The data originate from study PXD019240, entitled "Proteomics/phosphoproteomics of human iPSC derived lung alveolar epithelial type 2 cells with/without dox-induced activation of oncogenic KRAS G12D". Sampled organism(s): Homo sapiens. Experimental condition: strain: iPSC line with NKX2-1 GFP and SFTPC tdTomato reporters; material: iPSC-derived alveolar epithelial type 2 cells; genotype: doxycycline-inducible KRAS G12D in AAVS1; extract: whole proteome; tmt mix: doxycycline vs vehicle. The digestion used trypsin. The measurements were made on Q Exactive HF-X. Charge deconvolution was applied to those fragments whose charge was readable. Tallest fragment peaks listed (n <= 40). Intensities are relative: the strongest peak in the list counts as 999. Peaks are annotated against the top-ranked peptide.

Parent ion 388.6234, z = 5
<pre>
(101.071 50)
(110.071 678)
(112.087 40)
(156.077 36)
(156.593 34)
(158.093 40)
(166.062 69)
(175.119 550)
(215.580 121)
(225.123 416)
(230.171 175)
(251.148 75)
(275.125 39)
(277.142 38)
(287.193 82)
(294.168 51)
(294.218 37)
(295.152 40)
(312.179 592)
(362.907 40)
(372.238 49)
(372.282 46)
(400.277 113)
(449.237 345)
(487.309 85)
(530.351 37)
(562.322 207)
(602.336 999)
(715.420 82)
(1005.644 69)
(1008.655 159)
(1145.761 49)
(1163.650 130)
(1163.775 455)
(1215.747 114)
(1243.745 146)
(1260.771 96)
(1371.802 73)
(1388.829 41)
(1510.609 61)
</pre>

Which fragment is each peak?
110.071  immonium H
312.179  y2
175.119  y1
230.171  cleaved tag
1243.745  b6
1215.747  a6
1371.802  b7
294.168  y2-H2O
101.071  immonium Q
372.238  b5^3+
112.087  immonium R-NH3
158.093  y1-NH3
295.152  y2-NH3
294.218  b1^2+
156.593  y2^2+

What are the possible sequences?
(tmt)-K(tmt)LREEEQQQHR (confidence 99%)

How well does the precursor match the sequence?
Calculation gives m/z 388.6233, hence an error of +0.3 ppm.